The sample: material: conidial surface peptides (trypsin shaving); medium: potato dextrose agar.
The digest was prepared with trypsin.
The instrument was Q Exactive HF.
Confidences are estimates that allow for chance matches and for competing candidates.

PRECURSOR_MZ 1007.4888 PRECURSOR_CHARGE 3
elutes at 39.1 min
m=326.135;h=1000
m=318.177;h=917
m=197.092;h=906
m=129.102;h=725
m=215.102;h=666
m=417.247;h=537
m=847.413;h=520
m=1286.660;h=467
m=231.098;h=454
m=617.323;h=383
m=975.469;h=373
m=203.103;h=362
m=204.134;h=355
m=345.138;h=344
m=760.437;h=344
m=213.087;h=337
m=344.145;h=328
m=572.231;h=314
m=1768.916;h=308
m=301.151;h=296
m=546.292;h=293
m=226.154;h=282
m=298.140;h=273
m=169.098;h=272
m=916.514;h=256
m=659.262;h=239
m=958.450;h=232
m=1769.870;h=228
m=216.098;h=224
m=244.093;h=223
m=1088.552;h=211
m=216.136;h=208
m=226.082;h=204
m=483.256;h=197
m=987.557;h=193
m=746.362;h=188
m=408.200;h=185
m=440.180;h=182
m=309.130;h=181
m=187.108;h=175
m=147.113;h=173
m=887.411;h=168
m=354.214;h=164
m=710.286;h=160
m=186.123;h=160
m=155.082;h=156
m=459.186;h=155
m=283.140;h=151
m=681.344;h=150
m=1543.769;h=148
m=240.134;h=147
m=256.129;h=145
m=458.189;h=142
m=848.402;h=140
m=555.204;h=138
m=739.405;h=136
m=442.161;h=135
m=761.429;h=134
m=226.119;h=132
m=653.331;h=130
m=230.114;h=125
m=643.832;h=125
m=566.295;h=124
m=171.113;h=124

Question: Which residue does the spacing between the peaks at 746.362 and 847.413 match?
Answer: That is a gap of 101.051, so it matches threonine (T) (residue mass 101.048).

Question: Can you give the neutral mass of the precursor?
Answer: The neutral mass is 3019.445 Da, from (m/z − 1.00728) × 3.

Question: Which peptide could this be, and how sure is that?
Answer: [Acetyl]-ATENNSSVVNGHPKQEPTIQTEAEVNGK (confident)

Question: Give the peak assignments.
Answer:
- 147.113: y1
- 204.134: y2
- 318.177: y3
- 417.247: y4
- 546.292: y5
- 617.323: y6
- 746.362: y7
- 847.413: y8
- 975.469: y9
- 1088.552: y10
- 1286.660: y12
- 643.832: y12 2+
- 1543.769: y14
- 1768.916: y16
- 215.102: b2
- 344.145: b3
- 458.189: b4
- 572.231: b5
- 659.262: b6
- 129.102: y1-H2O
- 186.123: y2-H2O
- 301.151: y3-NH3
- 958.450: y9-NH3
- 197.092: b2-H2O
- 326.135: b3-H2O
- 440.180: b4-H2O
- 555.204: b5-NH3
- 187.108: a2
- 203.103: internal TE-CO
- 213.087: internal TE-H2O
- 216.098: internal EN-CO
- 226.082: internal EN-H2O
- 226.154: internal PK
- 230.114: internal QT
- 231.098: internal TE
- 244.093: internal EN
- 309.130: internal NGH
- 345.138: internal TEN
- 354.214: internal PKQ
- 408.200: internal VNGH
- 459.186: internal TENN
- 483.256: internal PKQE

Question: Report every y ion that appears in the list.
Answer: y1, y2, y3, y4, y5, y6, y7, y8, y9, y10, y12, y14 and y16.

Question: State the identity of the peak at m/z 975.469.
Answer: Peak m/z 975.469 -> y9: the last 9 residues (QTEAEVNGK), charge 1+.

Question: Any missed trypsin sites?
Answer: 1 (after K14).

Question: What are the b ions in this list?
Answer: b2, b3, b4, b5 and b6.